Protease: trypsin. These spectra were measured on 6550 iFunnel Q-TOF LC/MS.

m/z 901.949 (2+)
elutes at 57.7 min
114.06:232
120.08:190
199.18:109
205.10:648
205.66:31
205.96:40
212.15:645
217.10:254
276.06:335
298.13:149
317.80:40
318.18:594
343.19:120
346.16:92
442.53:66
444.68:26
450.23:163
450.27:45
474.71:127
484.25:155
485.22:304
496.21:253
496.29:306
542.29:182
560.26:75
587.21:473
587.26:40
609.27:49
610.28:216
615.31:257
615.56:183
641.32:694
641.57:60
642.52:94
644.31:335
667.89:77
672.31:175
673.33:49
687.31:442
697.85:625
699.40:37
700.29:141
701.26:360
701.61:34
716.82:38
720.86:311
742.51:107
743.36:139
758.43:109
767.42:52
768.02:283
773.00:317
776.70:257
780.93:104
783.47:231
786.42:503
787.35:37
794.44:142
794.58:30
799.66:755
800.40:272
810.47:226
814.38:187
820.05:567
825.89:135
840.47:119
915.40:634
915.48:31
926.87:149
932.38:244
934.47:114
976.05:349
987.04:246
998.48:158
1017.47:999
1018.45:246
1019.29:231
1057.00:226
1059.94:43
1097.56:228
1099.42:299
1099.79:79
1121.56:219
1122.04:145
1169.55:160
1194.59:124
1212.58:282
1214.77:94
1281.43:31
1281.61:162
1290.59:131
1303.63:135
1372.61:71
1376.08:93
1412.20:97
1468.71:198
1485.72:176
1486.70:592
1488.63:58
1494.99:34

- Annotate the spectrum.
  205.10 [y1+] | 318.18 [y2+] | 542.29 [b5+] | 673.33 [b6+] | 786.42 [b7+] | 998.48 [b9+] | 1017.47 [y8+] | 1097.56 [b10+] | 1194.59 [b11-H2O+] | 1212.58 [b11+] | 1372.61 [b12+] | 1485.72 [b13+]

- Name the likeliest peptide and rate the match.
  1. LPVMTMIPDVDC[+57.0215]LLW (confidence 99%)

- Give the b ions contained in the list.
  b5, b6, b7, b9, b10, b11, b12 and b13.